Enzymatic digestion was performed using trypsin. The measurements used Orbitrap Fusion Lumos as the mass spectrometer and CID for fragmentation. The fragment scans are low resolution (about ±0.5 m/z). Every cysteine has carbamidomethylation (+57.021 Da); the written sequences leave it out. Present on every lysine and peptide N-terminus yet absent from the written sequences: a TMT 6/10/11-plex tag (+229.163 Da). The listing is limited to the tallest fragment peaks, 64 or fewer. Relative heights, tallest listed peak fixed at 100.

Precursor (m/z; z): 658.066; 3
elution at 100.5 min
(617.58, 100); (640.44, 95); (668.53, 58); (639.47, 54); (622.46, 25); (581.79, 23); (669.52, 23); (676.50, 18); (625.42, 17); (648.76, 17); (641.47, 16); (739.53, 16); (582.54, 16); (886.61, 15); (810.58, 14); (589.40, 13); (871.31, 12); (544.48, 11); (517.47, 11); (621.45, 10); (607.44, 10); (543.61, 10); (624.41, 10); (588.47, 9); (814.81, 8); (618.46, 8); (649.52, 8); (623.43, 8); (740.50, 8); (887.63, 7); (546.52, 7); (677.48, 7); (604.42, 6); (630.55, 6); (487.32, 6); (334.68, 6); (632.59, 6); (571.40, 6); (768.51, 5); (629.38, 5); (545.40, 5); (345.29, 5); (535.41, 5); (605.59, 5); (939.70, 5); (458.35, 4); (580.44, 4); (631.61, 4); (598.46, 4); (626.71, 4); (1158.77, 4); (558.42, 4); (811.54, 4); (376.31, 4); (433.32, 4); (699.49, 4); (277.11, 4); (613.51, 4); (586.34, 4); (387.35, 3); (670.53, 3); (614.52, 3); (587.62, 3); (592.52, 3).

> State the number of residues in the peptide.
16 amino acid residues.

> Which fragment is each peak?
345.29 is y(3) | 458.35 is y(4) | 571.40 is y(5) | 668.53 is y(6) | 739.53 is y(7) | 810.58 is y(8) | 939.70 is y(9) | 648.76 is y(12)(2+) | 676.50 is b(4) | 886.61 is b(6) | 517.47 is b(7)(2+) | 581.79 is b(8)(2+) | 617.58 is b(9)(2+) | 814.81 is b(13)(2+) | 871.31 is b(14)(2+) | 669.52 is y(6) 13C | 677.48 is b(4) 13C | 740.50 is y(7) 13C | 811.54 is y(8) 13C | 887.63 is b(6) 13C

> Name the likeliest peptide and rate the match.
LGYIPIFEAAPLIIGR 99%